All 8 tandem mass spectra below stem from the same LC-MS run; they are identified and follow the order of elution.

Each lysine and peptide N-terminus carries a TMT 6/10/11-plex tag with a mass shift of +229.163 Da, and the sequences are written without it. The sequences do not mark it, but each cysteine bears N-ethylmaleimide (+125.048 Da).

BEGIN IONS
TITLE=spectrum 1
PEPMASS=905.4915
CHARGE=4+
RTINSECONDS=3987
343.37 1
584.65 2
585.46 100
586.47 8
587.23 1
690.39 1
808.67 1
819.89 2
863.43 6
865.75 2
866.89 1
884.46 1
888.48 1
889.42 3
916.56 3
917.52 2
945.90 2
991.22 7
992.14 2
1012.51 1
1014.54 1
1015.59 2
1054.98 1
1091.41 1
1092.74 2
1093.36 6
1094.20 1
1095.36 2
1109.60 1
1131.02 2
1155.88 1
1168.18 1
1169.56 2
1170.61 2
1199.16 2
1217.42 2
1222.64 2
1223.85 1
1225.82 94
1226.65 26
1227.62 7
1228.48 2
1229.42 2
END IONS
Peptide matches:
1) IPEQSVLLLHACAHNPTGVDPRPEQWK	confident, 99%
PTMs: only the fixed ones
Monoisotopic mass: 3617.9183 Da
Bond coverage: 4 of 26
Source protein: Aspartate aminotransferase, mitochondrial (Got2, P05202)
Residues: 201-227
Species: Mus musculus
What each peak is: {"y7++ or y13+++": 585.46, "y5": 916.56, "y5 13C": 917.52, "b15++": 991.22, "y7": 1169.56, "y7 13C": 1170.61, "y18++": 1199.16, "b9": 1222.64, "b20++": 1225.82}

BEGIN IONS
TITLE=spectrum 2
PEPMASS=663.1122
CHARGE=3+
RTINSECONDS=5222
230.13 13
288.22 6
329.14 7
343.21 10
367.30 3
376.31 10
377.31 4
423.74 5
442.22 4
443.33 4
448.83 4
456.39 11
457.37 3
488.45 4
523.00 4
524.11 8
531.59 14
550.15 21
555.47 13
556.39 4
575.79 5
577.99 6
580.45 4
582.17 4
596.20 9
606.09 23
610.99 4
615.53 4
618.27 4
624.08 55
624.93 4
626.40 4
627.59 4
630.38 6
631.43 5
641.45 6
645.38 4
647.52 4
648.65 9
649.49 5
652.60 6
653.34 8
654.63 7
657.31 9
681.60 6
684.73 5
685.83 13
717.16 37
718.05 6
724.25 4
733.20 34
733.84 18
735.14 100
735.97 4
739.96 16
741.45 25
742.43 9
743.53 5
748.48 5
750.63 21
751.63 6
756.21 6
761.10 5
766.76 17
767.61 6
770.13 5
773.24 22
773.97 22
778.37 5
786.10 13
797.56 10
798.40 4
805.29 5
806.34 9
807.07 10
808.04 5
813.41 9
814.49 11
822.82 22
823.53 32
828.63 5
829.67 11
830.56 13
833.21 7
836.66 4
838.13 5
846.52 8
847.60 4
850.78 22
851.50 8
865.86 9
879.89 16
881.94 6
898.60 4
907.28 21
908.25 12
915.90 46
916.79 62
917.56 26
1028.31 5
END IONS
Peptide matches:
1) ILVADSLSLLKK	confident, 99%
PTMs: only the fixed ones
Monoisotopic mass: 1986.3061 Da
Bond coverage: 9 of 11
Source protein: Vacuolar protein sorting-associated protein 41 homolog (Vps41, Q5KU39)
Residues: 762-773
Species: Mus musculus
What each peak is: {"b1": 343.21, "y1": 376.31, "b2": 456.39, "b2 13C": 457.37, "y5++": 524.11, "b3": 555.47, "b3 13C": 556.39, "y6++": 580.45, "y7++": 624.08, "b4": 626.40, "prec-H2O+++": 657.31, "y8++": 681.60, "y9++": 717.16, "b5": 741.45, "b5 13C": 742.43, "y10++": 766.76, "b11-H2O++": 797.56, "y11++": 823.53, "y3-NH3": 829.67, "y3": 846.52, "y3 13C": 847.60}

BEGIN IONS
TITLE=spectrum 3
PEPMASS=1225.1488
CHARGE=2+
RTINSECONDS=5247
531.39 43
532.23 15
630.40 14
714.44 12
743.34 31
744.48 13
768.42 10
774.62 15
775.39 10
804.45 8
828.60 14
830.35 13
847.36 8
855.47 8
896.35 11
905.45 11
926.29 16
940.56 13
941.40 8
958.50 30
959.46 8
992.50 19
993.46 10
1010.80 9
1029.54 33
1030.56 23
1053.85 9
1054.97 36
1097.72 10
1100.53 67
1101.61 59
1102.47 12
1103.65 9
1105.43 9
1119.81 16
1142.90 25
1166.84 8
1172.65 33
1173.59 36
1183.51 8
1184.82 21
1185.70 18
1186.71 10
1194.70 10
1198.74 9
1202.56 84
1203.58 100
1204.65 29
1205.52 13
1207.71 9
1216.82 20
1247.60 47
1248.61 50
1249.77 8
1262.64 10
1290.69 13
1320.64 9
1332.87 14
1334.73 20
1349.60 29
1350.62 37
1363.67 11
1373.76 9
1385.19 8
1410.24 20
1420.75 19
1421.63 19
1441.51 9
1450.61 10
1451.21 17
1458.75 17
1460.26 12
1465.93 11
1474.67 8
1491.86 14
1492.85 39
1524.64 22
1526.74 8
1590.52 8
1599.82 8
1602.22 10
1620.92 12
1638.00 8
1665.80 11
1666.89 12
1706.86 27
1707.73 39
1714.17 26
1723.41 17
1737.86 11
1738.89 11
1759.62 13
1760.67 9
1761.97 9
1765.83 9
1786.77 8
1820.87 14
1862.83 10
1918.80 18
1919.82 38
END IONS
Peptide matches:
1) EGDVLSQAAFPLSTSENVLSR	confident, 99%
PTMs: only the fixed ones
Monoisotopic mass: 2448.2699 Da
Bond coverage: 12 of 20
Source protein: Golgb1 protein (Golgb1, B2RWW2)
Residues: 2761-2781
Species: Mus musculus
What each peak is: {"b3": 531.39, "b3 13C": 532.23, "b4": 630.40, "b5": 743.34, "b5 13C": 744.48, "y7": 804.45, "b6": 830.35, "y8": 905.45, "b7": 958.50, "b7 13C": 959.46, "y9": 992.50, "y9 13C": 993.46, "b8": 1029.54, "b8 13C": 1030.56, "b9": 1100.53, "b9 13C": 1101.61, "y10": 1105.43, "y11": 1202.56, "b10": 1247.60, "y12": 1349.60, "y13": 1420.75, "y13 13C": 1421.63, "y14-NH3": 1474.67, "y14": 1491.86, "b13-H2O": 1526.74, "y16": 1706.86}

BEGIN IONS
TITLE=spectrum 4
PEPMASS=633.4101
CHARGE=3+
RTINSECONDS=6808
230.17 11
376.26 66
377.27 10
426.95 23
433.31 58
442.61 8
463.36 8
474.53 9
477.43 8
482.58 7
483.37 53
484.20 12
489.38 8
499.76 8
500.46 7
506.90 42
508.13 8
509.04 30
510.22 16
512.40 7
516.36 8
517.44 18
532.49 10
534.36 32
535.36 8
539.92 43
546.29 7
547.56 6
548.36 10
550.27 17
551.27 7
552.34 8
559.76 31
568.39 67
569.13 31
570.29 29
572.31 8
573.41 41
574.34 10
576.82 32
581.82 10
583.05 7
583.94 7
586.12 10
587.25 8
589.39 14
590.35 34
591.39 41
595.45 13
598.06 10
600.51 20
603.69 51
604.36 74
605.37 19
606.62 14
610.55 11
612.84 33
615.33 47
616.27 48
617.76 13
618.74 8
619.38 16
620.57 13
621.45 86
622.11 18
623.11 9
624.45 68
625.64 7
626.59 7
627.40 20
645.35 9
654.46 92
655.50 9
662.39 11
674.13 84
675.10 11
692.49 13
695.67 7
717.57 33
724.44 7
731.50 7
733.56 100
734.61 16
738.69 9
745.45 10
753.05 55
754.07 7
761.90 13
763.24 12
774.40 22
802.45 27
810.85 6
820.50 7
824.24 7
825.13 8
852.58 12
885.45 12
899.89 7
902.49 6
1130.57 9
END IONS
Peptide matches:
1) TLPLVVILGATGTGK	confident, 99%
PTMs: only the fixed ones
Monoisotopic mass: 1897.2018 Da
Bond coverage: 10 of 14
Source protein: tRNA dimethylallyltransferase (Trit1, Q80UN9)
Residues: 22-36
Species: Mus musculus
What each peak is: {"y1": 376.26, "y1 13C": 377.27, "y2": 433.31, "b7-H2O++": 474.53, "b7++": 483.37, "y3-H2O": 516.36, "y3": 534.36, "y3 13C": 535.36, "b8++": 539.92, "b9++": 568.39, "y10++": 573.41, "y4": 591.39, "b10++": 604.36, "prec-H2O+++": 627.40, "b4 or b11++": 654.46, "b12-H2O++": 674.13, "y5": 692.49, "b13-H2O++": 724.44, "b13++": 733.56, "y6-H2O": 745.45, "b14-H2O++": 753.05, "b14++": 761.90, "y7": 820.50, "b6": 852.58}

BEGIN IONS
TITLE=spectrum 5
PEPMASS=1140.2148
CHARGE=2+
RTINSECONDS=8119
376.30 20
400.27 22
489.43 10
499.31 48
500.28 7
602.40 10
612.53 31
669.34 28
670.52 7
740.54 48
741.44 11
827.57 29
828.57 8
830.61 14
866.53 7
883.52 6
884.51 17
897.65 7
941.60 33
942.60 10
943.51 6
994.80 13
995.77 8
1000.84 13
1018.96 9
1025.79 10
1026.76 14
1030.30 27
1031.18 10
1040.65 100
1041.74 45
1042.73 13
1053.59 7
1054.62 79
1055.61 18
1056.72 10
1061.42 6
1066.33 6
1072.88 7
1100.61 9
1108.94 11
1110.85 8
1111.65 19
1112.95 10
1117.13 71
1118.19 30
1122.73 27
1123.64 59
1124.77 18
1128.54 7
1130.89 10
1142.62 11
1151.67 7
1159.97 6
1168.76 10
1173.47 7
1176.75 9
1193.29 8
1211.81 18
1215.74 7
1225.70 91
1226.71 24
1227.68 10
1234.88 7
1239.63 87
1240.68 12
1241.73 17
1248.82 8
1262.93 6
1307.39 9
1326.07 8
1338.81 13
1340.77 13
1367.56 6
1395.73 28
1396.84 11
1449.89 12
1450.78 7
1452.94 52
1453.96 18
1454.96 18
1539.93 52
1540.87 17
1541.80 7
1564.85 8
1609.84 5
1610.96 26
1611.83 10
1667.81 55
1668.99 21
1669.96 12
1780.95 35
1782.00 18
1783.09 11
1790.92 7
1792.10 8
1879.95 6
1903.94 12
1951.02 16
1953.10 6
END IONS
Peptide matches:
1) LSSIVVLNHSTIPSILK	probable, 90%
PTMs: only the fixed ones
Monoisotopic mass: 2278.4030 Da
Bond coverage: 5 of 16
Source protein: Integrin beta-2-like protein (Itgb2l, Q3UV74)
Residues: 335-351
Species: Mus musculus
What each peak is: {"y1": 376.30, "y2": 489.43, "b3-H2O": 499.31, "b3-H2O 13C": 500.28, "y3": 602.40, "b7": 941.60, "b7 13C": 942.60, "y7": 1000.84, "b10-NH3": 1262.93, "y10": 1338.81, "b15": 1790.92, "b15 13C": 1792.10, "b16": 1903.94}

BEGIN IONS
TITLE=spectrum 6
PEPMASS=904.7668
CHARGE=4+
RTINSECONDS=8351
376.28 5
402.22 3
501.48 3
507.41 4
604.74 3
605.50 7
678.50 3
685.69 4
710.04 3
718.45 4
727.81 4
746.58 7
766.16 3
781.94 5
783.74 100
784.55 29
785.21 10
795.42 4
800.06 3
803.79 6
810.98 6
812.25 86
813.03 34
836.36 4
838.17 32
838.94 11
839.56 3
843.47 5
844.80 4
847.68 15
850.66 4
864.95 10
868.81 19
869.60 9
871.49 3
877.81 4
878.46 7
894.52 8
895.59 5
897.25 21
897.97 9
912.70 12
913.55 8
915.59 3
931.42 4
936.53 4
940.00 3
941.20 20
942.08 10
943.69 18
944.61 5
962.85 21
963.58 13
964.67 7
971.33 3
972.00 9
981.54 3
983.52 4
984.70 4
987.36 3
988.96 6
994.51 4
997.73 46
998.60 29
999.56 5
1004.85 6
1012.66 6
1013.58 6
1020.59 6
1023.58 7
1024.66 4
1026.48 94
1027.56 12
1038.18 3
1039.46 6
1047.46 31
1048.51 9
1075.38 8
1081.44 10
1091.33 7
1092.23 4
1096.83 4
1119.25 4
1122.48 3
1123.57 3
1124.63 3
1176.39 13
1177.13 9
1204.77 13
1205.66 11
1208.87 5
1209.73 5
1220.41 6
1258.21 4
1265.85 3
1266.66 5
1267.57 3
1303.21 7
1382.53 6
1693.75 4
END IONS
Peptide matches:
1) VVGYFVSGCDPTIMGIGPVPAINGALKK	probable, 90%
PTMs: only the fixed ones
Monoisotopic mass: 3615.0177 Da
Bond coverage: 10 of 27
Source protein: 3-ketoacyl-CoA thiolase, mitochondrial (Acaa2, Q8BWT1)
Residues: 279-306
Species: Mus musculus
What each peak is: {"y1": 376.28, "y11++": 783.74, "b5": 795.42, "y12++": 812.25, "y13++": 868.81, "b6": 894.52, "b6 13C": 895.59, "y14++": 897.25, "b14++": 912.70, "b15++": 941.20, "y15++": 962.85, "b7-H2O": 963.58, "b7-H2O 13C": 964.67, "b7": 981.54, "b16++": 997.73, "b8-H2O": 1020.59, "b17++": 1026.48, "b9": 1266.66, "b9 13C": 1267.57}

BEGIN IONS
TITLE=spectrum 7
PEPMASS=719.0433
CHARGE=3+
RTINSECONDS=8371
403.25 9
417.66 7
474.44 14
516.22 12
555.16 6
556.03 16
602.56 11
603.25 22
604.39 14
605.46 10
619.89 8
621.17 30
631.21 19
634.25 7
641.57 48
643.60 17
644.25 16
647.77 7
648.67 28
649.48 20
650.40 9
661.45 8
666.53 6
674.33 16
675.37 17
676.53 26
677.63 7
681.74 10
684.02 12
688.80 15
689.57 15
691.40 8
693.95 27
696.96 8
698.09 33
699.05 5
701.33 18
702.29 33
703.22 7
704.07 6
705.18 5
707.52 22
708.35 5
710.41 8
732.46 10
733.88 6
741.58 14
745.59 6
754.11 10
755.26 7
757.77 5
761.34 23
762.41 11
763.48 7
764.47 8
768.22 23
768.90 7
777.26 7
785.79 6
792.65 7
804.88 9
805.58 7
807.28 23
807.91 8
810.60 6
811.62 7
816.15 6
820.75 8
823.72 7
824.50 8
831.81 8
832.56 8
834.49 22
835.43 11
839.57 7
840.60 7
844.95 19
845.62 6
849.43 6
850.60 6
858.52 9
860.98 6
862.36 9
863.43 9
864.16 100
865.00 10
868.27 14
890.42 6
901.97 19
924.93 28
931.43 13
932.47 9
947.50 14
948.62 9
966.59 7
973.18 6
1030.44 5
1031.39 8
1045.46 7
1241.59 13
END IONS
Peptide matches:
1) TDGFLALYNGLSASLCR	probable, 90%
PTMs: only the fixed ones
Monoisotopic mass: 2154.0982 Da
Bond coverage: 11 of 16
Source protein: Mitochondrial dicarboxylate carrier (Slc25a10, Q9QZD8)
Residues: 53-69
Species: Mus musculus
What each peak is: {"y2": 403.25, "y3": 516.22, "b8++": 556.03, "y4": 603.25, "b10++": 641.57, "y11++": 661.45, "y5": 674.33, "y12++": 696.96, "b11++": 698.09, "b12++": 741.58, "y6": 761.34, "y6 13C": 762.41, "b14++": 820.75, "b6": 834.49, "b6 13C": 835.43, "y8": 931.43, "y8 13C": 932.47, "b7": 947.50, "b7 13C": 948.62, "y9": 1045.46}

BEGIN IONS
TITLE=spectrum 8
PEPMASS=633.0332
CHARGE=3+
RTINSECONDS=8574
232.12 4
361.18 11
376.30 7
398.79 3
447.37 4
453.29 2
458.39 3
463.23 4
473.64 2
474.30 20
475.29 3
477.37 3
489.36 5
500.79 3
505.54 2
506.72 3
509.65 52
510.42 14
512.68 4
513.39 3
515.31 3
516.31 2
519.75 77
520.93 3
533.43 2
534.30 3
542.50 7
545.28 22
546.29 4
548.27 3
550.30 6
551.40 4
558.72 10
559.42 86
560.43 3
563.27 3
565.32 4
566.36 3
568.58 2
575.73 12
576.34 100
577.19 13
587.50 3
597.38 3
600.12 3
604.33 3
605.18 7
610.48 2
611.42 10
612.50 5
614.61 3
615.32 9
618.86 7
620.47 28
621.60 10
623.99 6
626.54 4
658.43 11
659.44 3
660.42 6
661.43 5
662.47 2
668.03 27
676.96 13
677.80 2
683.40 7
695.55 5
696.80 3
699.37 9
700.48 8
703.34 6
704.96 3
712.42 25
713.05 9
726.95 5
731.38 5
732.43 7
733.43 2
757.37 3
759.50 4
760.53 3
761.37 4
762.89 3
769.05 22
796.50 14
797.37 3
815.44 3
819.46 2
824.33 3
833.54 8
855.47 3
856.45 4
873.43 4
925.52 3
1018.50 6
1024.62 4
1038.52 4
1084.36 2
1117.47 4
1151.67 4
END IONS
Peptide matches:
1) LGILGLCNTLAIEGR	probable, 90%
PTMs: only the fixed ones
Monoisotopic mass: 1896.0706 Da
Bond coverage: 10 of 14
Source protein: Peroxisomal multifunctional enzyme type 2 (Hsd17b4, P51660)
Residues: 169-183
Species: Mus musculus
What each peak is: {"y2": 232.12, "y3": 361.18, "y4": 474.30, "y4 13C": 475.29, "b3": 513.39, "y5": 545.28, "y5 13C": 546.29, "b9-H2O++": 611.42, "b9++": 620.47, "y6": 658.43, "y6 13C": 659.44, "b10-H2O++": 668.03, "b10++": 676.96, "b5": 683.40, "b11++": 712.42, "y7": 759.50, "b12++ or y14-H2O++": 769.05, "b6": 796.50, "b6 13C": 797.37, "b13++": 833.54, "y8": 873.43, "b7": 1024.62}

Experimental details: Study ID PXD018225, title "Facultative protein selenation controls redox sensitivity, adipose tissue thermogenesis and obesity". The material is from Mus musculus. The proteins underwent trypsin digestion. Data were collected with CID fragmentation on LTQ Orbitrap Velos. Expect fragment mass errors of up to 0.5 m/z.